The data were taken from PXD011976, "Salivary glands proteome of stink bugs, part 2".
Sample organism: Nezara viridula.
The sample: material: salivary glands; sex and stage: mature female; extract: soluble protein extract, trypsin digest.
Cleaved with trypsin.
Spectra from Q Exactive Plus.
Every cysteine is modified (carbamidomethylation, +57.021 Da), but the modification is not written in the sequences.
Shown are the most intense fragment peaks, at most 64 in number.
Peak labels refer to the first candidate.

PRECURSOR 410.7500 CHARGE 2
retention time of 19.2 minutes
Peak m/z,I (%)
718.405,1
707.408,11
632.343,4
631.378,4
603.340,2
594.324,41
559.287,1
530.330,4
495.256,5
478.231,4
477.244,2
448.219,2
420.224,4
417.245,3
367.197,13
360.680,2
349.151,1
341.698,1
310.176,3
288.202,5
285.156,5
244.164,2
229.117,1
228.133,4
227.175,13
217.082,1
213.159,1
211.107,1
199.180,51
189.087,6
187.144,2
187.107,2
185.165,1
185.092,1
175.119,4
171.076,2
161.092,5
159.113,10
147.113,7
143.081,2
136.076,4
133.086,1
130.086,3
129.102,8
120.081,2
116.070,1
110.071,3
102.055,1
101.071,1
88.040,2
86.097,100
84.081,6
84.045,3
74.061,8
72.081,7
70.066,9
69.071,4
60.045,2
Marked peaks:
72.08 → immonium V
84.05 → immonium Q-NH3
84.08 → immonium K-NH3
86.10 → immonium L/I
101.07 → immonium Q
129.10 → y1-H2O
130.09 → y1-NH3
136.08 → immonium Y
147.11 → y1
185.17 → int IV-CO
199.18 → a2
213.16 → int IV
227.18 → b2
228.13 → int VQ
285.16 → int VQG
310.18 → y2
349.15 → int QGY
367.20 → y3
448.22 → int VQGY
477.24 → y4-H2O
478.23 → y4-NH3
495.26 → y4
594.32 → y5
707.41 → y6
Top candidate: IIVQGYK (almost certain)
Modifications: none; Formula: C39H65N9O10; Theoretical neutral mass: 819.4854 Da; Error: +0.0 ppm; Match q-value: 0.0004; From protein: Obg-like ATPase 1 (NEZAVI_LOCUS12966, A0A9P0HMG8); Location: 293-299; Precursor neutral mass: 819.485 Da